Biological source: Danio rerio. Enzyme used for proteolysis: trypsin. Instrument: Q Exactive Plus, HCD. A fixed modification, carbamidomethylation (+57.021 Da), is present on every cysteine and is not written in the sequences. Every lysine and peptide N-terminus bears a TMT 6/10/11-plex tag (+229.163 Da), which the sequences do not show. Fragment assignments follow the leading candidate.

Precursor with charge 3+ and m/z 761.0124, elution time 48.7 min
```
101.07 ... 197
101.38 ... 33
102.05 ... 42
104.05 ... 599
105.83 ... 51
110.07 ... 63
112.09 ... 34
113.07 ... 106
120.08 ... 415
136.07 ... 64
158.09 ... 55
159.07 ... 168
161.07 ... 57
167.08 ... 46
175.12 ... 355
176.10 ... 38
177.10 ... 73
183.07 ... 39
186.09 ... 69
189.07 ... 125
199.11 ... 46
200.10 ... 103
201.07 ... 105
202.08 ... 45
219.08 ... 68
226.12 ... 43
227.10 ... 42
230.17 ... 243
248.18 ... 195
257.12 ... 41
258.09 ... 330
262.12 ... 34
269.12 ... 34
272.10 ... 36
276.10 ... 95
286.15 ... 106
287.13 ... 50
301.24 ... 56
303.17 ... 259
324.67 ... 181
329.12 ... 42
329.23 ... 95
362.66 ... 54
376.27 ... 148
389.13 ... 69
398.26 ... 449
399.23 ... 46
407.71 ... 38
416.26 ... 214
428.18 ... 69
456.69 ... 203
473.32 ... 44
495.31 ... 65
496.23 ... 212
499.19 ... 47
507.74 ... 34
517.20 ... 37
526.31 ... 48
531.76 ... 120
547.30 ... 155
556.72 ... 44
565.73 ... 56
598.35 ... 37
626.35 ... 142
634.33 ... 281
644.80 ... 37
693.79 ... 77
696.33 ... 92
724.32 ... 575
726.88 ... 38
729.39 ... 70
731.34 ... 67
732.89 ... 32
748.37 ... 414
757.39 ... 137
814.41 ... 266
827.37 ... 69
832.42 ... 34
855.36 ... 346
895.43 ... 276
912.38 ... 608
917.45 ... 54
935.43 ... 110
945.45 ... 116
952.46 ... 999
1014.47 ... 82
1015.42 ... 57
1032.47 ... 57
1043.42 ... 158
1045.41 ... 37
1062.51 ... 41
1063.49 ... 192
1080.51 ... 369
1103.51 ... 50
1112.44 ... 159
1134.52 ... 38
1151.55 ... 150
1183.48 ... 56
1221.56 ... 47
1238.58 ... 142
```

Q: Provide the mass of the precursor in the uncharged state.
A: With 1.00728 as the proton mass, (m/z − 1.00728) × 3 = 2280.015 Da.

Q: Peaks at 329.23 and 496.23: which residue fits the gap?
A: The interval measures 167.00 and matches serine (S) with phosphorylation, residue mass 167.00.

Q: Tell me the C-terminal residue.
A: Arginine (R).

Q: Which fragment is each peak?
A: 952.46: y8; 912.38: b6; 104.05: M immonium; 724.32: b4; 398.26: b2-H3PO4; 120.08: F immonium; 748.37: y6; 1080.51: y9; 175.12: y1; 855.36: b5; 258.09: int GMS-H2O; 634.33: y5; 895.43: y7; 814.41: b6-H3PO4; 303.17: y2; 230.17: tag ion; 416.26: y3; 496.23: b2; 101.07: Q immonium; 1063.49: y9-NH3; 159.07: int SA; 1112.44: b8-H2O; 1043.42: b7; 547.30: y4; 1151.55: y10; 1238.58: y11; 626.35: b4-H3PO4; 757.39: b5-H3PO4; 189.07: int MG; 531.76: y9-H2O 2+; 945.45: b7-H3PO4; 935.43: y8-NH3; 286.15: y2-NH3; 201.07: int MS-H2O; 200.10: int AQ; 329.23: b1; 276.10: int GMS; 696.33: a4; 186.09: int QG; 827.37: a5; 219.08: int MS; 731.34: y6-NH3; 495.31: b3-H3PO4; 161.07: int MG-CO; 1032.47: b8-H3PO4; 1015.42: a7; 1183.48: b9-H2O; 301.24: a1; 158.09: y1-NH3; 287.13: int SAQ; 1103.51: b9-H3PO4; 1221.56: y11-NH3; 399.23: y3-NH3; 202.08: int NS; 257.12: int AQG; 1062.51: y9-H2O; 1134.52: y10-NH3; 112.09: R-NH3 immonium; 262.12: int FN; 269.12: int SAQ-H2O

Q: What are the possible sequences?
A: VS(ph)PMMGMSAQGFNSMIQR
ID confidence: secure

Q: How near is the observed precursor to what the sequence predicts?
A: Using the theoretical m/z of 761.0115, one obtains an error of +1.2 ppm.